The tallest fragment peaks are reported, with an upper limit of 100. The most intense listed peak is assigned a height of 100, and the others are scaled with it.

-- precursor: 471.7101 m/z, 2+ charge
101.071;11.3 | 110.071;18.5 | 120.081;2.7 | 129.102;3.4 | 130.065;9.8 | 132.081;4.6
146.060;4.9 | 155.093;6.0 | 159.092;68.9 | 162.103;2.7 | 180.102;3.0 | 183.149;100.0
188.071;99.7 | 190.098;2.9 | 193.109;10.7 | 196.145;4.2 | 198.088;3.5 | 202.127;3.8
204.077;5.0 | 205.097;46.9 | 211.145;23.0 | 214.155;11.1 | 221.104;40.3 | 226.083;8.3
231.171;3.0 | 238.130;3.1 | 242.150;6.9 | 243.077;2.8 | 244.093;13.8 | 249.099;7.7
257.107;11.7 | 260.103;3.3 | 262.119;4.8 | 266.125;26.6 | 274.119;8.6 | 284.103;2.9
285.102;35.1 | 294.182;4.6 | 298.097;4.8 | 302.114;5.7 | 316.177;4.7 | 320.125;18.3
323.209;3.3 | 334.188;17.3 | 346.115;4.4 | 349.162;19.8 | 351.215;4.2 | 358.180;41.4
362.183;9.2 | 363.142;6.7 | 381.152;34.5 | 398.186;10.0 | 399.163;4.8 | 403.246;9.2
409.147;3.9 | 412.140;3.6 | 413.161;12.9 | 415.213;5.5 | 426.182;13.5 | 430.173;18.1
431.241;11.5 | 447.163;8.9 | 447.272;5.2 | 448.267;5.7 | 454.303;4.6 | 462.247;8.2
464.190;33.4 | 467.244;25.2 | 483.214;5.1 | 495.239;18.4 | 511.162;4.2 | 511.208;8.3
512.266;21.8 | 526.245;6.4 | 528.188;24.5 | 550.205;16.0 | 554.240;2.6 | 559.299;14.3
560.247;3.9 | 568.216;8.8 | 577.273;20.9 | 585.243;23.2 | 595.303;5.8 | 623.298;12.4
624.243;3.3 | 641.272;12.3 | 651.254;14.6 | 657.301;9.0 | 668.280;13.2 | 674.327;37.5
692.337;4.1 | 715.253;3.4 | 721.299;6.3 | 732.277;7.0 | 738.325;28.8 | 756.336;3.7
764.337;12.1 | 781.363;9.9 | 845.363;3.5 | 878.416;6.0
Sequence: PIM[+15.9949]HQDW
Reliability: secure, 99%
Mods: oxidation on M3 | Molecular formula: C42H59N11O12S | Monoisotopic mass: 941.4065 Da
Peaks accounted for: 101.071 is Imm-Q, 110.071 is Imm-H, 159.092 is Imm-W, 183.149 is a2, 205.097 is y1, 211.145 is b2, 294.182 is b3-CH4SO, 302.114 is y2-H2O, 320.125 is y2, 358.180 is b3, 381.152 is internal HQD, 398.186 is internal IM[+15.9949]H, 413.161 is internal M[+15.9949]HQ, 430.173 is y3-H2O, 431.241 is b4-CH4SO, 467.244 is a4, 495.239 is b4, 526.245 is internal IM[+15.9949]HQ, 528.188 is internal M[+15.9949]HQD, 559.299 is b5-CH4SO, 568.216 is y4-NH3, 585.243 is y4, 595.303 is a5, 623.298 is b5, 668.280 is y5-CH4SO, 674.327 is b6-CH4SO, 715.253 is y5-NH3, 721.299 is b6-NH3, 732.277 is y5, 738.325 is b6, 781.363 is y6-CH4SO, 845.363 is y6

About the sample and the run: Species of origin: Caenorhabditis elegans. Sample details: strain: syp-4::ha(ie29); gfp::cosa-1(meIs8); genotype: HA-tagged SYP-4, GFP-tagged COSA-1; material: meiotic nuclei from germline; time: young adult (48 hours after L1); medium: peptone-enriched nematode growth medium with E. coli OP50; treatment: bait: anti-HA antibody (SYP-4::HA); extract: anti-HA immunoprecipitation, in-gel digestion. Digest: chymotrypsin.